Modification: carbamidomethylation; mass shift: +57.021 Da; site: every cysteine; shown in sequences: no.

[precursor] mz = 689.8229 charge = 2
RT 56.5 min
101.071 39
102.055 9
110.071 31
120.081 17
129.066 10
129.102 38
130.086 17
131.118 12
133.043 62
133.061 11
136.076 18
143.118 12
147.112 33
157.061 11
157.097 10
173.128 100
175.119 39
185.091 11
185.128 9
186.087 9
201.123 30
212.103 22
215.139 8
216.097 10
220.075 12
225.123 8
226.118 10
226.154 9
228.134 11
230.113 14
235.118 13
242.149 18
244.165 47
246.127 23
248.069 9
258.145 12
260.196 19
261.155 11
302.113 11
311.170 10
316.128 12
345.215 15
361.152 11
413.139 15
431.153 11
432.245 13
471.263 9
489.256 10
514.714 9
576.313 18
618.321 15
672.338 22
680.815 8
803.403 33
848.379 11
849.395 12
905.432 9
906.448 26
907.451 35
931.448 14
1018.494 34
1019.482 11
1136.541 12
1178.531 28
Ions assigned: 147.112 = y1; 244.165 = y2; 345.215 = y3; 432.245 = y4; 618.321 = y5; 803.403 = y7; 1018.494 = y9; 1178.531 = y10; 201.123 = b2; 361.152 = b3; 129.102 = y1-18; 130.086 = y1-17; 226.154 = y2-18; 173.128 = a2; 680.815 = precursor-18^2; 101.071 = imm(Q); 133.043 = imm(C(cam))
Interpretation: SICSQGQWSTPK (confidence 99%)
PTMs: only the fixed ones; Precursor mass error: -2.5 ppm; Share of listed intensity explained: 44%

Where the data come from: The sample comes from Mus musculus. Experimental condition: genotype: wild type. Protease for the digest: trypsin. Measured on Q Exactive Plus (HCD).